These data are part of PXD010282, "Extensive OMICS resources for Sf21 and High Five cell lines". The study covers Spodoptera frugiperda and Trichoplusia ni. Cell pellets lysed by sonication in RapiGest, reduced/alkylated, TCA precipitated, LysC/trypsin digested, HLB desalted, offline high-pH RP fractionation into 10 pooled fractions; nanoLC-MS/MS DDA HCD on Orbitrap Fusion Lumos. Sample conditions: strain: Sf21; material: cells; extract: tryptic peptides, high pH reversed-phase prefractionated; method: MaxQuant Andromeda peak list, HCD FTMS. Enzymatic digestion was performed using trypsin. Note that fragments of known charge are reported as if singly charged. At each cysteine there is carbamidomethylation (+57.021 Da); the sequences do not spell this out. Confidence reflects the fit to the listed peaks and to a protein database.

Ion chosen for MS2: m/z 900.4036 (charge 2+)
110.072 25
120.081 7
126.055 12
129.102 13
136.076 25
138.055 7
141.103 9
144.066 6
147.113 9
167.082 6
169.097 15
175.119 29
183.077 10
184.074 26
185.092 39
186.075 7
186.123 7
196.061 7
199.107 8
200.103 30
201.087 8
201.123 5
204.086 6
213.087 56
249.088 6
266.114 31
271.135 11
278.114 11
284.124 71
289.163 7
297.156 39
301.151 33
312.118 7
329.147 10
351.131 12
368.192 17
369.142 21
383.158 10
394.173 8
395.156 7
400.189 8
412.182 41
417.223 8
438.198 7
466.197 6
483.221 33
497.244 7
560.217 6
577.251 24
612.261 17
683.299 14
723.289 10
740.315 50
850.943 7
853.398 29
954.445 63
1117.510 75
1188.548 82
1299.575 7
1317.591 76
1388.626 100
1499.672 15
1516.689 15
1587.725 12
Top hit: DPAQAEAYTIYCQNR [0.99]
Modified residues: only the fixed ones; Molecular formula: C76H114N22O27S; Monoisotopic mass: 1798.7944 Da; Matched intensity: 79%; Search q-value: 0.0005; Protein match: SFRICE_003562 (LOC118268950, A0A2H1VQQ8); Organism: Spodoptera frugiperda
Peak annotations:
175.12 → y1
289.16 → y2
417.22 → y3
577.25 → y4
740.32 → y5
853.40 → y6
954.45 → y7
1117.51 → y8
1188.55 → y9
1317.59 → y10
1388.63 → y11
1516.69 → y12
1587.73 → y13
213.09 → b2
284.12 → b3
412.18 → b4
483.22 → b5
612.26 → b6
683.30 → b7
400.19 → y3-NH3
723.29 → y5-NH3
1299.58 → y10-H2O
1499.67 → y12-NH3
266.11 → b3-H2O
394.17 → b4-H2O
395.16 → b4-NH3
466.20 → b5-NH3
185.09 → a2
141.10 → PA-CO internal
169.10 → PA internal
183.08 → AE-H2O internal
200.10 → AQ internal
201.09 → AE internal
297.16 → PAQ internal
329.15 → QAE internal
368.19 → PAQA internal
136.08 → immonium Y